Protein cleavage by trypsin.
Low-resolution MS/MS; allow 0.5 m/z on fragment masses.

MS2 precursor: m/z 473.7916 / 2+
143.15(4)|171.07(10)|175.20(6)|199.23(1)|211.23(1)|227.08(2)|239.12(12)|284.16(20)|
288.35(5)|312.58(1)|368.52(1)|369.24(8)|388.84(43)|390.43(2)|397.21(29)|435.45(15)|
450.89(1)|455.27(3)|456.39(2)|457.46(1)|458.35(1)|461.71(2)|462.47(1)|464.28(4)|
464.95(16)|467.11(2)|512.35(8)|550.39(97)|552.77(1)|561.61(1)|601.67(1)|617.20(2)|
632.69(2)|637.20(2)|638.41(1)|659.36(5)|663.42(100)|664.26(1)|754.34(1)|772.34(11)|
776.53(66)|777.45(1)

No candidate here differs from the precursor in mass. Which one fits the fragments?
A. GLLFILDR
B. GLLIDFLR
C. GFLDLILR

B; GLLIDFLR. Ion matches (b and y): 7 for A, 13 for B and 4 for C.

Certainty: very strong
Labelled peaks:
- y1, 175.20
- y2, 288.35
- y3, 435.45
- y4, 550.39
- y5, 663.42
- y6, 776.53
- y6++, 388.84
- b2, 171.07
- b3, 284.16
- b4, 397.21
- b5, 512.35
- b6, 659.36
- b7, 772.34
- a2, 143.15
- a4, 369.24
- p-H2O++, 464.95
- y5 13C, 664.26
- y6 13C, 777.45